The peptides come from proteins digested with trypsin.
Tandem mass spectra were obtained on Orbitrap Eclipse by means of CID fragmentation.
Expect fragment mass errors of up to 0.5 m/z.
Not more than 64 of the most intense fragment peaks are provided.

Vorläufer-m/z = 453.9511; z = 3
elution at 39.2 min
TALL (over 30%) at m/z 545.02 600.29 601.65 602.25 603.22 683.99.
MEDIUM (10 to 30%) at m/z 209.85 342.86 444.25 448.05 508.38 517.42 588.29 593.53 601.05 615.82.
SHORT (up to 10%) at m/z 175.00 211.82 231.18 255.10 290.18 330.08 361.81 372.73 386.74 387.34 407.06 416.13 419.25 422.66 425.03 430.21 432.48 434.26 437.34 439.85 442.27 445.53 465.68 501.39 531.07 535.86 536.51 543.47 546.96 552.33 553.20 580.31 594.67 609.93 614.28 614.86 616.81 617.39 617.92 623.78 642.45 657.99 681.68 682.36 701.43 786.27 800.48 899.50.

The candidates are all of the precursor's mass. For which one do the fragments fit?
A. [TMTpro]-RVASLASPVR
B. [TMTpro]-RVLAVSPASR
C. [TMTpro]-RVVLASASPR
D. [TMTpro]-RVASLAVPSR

Option: C; peptide: [TMTpro]-RVVLASASPR.

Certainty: 99%
Marked peaks: 545.02 -> b(8)++, 448.05 -> parent-H2O+++, 588.29 -> y(6)+, 517.42 -> y(5)+, 593.53 -> b(9)++, 642.45 -> b(3)-NH3+, 543.47 -> b(2)-NH3+, 231.18 -> b(1)++, 501.39 -> b(7)++, 255.10 -> y(2)-NH3+, 701.43 -> y(7)+, 175.00 -> y(1)+, 430.21 -> y(4)+, 800.48 -> y(8)+, 899.50 -> y(9)+